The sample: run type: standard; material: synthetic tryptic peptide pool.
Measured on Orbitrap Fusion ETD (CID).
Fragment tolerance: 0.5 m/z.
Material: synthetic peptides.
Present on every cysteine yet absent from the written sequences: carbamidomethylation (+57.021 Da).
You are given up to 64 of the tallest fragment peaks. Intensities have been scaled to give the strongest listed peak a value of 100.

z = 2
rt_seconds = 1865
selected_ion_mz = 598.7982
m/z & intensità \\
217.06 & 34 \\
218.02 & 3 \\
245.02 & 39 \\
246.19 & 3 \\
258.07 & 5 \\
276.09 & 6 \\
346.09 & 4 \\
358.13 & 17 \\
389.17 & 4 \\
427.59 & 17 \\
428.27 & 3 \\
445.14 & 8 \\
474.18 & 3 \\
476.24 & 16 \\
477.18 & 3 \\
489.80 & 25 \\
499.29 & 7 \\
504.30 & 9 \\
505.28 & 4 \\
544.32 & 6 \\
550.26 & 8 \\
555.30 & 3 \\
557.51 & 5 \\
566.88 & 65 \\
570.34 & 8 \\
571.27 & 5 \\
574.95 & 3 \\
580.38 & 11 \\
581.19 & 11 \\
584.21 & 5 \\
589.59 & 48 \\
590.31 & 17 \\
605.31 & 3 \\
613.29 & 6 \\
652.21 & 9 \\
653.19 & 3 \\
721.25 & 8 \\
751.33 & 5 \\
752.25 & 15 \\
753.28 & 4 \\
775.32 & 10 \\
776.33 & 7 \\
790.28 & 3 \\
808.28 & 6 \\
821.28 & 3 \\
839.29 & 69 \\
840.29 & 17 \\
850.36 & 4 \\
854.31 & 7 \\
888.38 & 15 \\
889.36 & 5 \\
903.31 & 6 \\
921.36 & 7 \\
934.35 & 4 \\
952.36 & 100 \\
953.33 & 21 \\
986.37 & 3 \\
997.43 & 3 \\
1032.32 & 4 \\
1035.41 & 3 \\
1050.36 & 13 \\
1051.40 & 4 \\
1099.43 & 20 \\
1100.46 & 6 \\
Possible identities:
  PFLSM[Oxidation]ESIEK	99%
Formula: C53H85N11O18S; Theoretical neutral mass: 1195.5795 Da; Precursor error: +2.0 ppm; Intensity explained: 63%; Backbone bonds with an ion: 9 of 9; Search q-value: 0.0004; Measured neutral mass: 1195.582 Da
Assigned peaks: 217.06 is a2, 245.02 is b2, 258.07 is y2-18, 276.09 is y2, 358.13 is b3, 389.17 is y3, 445.14 is b4, 476.24 is y4, 477.18 is y4 isotope, 550.26 is y9^2+, 589.59 is precursor-18^2+, 605.31 is y5, 721.25 is b6, 752.25 is y6, 753.28 is y6 isotope, 790.28 is b7-18, 808.28 is b7, 821.28 is y7-18, 839.29 is y7, 840.29 is y7 isotope, 903.31 is b8-18, 921.36 is b8, 934.35 is y8-18, 952.36 is y8, 953.33 is y8 isotope, 1032.32 is b9-18, 1050.36 is b9, 1051.40 is b9 isotope, 1099.43 is y9, 1100.46 is y9 isotope